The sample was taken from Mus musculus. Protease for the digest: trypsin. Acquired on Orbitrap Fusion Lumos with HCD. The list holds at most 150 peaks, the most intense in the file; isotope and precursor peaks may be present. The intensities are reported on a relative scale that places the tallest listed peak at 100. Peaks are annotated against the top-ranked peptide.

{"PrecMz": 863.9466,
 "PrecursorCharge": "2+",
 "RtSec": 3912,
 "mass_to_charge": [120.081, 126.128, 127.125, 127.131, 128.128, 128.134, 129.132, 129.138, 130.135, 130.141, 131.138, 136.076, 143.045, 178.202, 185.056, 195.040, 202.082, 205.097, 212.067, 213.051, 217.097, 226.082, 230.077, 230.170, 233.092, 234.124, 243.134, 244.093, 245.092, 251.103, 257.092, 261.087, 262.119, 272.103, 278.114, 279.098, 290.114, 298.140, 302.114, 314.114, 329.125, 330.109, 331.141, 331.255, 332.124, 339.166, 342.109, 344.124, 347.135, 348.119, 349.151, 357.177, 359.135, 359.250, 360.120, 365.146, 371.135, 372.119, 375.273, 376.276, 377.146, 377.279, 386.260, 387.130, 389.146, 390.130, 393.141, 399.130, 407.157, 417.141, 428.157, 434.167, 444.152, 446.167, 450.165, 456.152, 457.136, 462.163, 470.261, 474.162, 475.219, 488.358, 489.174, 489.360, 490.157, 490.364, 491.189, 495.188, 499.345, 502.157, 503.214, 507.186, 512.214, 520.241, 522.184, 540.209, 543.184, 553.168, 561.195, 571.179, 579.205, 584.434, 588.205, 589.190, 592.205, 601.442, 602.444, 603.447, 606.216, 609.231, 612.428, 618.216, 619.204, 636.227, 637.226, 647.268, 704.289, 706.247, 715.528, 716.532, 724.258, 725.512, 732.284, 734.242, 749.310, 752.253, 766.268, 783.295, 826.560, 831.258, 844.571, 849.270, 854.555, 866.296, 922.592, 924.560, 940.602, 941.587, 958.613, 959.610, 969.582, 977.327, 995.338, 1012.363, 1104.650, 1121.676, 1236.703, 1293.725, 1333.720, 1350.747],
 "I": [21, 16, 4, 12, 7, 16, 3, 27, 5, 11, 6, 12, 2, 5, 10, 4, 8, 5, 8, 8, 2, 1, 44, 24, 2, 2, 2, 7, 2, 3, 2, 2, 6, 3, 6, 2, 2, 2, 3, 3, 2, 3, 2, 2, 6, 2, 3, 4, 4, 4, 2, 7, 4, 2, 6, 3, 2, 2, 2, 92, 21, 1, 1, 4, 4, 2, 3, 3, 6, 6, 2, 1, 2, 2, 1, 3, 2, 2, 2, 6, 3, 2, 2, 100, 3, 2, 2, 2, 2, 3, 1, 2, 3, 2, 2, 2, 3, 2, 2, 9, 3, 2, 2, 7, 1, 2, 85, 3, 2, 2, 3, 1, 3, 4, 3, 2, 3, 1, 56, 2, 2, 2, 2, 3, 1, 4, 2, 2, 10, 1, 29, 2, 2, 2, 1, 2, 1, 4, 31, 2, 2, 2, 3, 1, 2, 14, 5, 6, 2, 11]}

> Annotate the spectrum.
120.081  imm(F)
126.128  reporter
127.125  reporter
127.131  reporter
128.128  reporter
128.134  reporter
129.132  reporter
129.138  reporter
130.135  reporter
130.141  reporter
131.138  reporter
136.076  imm(Y)
202.082  a2
205.097  internal-FG
212.067  b2-H2O
213.051  b2-NH3
226.082  internal-NE-H2O
230.077  b2
230.170  cleaved tag
234.124  internal-NF-CO
243.134  internal-EL
244.093  internal-NE
251.103  internal-DY-CO
262.119  internal-NF
278.114  internal-YN
279.098  internal-DY
339.166  internal-NEL-H2O
349.151  a3
357.177  internal-NEL
359.135  b3-H2O
359.250  y1-NH3
360.120  b3-NH3
376.276  y1
377.146  b3
377.279  y1 iso1
389.146  internal-YNE-H2O
393.141  internal-DYN
407.157  internal-YNE
417.141  b4-NH3
434.167  b4
450.165  internal-GDYN
470.261  internal-NELL
474.162  b5-NH3
489.360  y2
490.364  y2 iso1
491.189  b5
520.241  internal-YNEL
522.184  internal-DYNE
584.434  y3-H2O
588.205  b6-H2O
589.190  b6-NH3
602.444  y3
603.447  y3 iso1
606.216  b6
715.528  y4
716.532  y4 iso1
752.253  b7-NH3
826.560  y5-H2O
844.571  y5
866.296  b8-NH3
940.602  y6-H2O
941.587  y6-NH3
958.613  y6
959.610  y6 iso1
995.338  b9-NH3
1012.363  b9
1104.650  y7-NH3
1121.676  y7
1236.703  y8
1293.725  y9
1333.720  y10-NH3
1350.747  y10

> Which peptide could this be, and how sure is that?
DNFGGDYNELLLK(+229.16)
Assignment confidence: very high

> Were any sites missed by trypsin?
Zero missed sites.

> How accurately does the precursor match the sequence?
Referenced to the computed m/z of 863.9461, the error is +0.6 ppm.

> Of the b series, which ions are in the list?
b2, b3, b4, b5, b6 and b9.

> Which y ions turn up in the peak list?
y1, y2, y3, y4, y5, y6, y7, y8, y9 and y10.